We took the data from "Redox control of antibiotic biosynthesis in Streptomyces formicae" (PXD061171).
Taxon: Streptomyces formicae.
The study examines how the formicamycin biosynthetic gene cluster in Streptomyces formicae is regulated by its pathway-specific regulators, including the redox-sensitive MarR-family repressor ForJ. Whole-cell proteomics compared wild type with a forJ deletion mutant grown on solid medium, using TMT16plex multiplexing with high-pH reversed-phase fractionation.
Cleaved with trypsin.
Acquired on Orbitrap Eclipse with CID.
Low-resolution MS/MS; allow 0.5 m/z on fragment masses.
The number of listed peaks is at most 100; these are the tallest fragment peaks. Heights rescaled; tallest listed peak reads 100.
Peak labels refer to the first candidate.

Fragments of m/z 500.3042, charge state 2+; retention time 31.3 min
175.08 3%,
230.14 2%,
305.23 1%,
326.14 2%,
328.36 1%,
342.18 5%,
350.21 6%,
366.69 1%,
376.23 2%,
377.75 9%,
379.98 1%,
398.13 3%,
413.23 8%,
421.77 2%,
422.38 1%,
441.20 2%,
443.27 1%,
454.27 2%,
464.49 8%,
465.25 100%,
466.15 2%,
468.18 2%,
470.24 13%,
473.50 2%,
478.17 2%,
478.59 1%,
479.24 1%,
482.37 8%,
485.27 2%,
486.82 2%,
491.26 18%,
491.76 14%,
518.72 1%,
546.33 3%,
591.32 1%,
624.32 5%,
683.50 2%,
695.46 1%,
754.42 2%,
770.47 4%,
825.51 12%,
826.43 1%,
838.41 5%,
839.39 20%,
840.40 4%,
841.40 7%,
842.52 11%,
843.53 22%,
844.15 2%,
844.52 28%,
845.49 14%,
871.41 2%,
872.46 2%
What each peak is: 175.08 -> y(1) | 376.23 -> b(1) | 377.75 -> b(5) 2+ | 413.23 -> b(6) 2+ | 491.26 -> precursor-H2O 2+ | 546.33 -> b(3) | 624.32 -> y(6) | 683.50 -> b(4) | 754.42 -> b(5) | 825.51 -> b(6) | 826.43 -> b(6) iso1
Candidate peptides: {"(+304.21)-AGLHAAR": "good, 90%"}
PTMs: a TMTpro tag on the N-terminus
Explained intensity: 18%
Backbone bonds with an ion: 5 of 6
Protein match: Succinate dehydrogenase flavoprotein subunit (KY5_5206c, A0A291QFH3)
Location: 445-451
Order taken from the database: G2-L3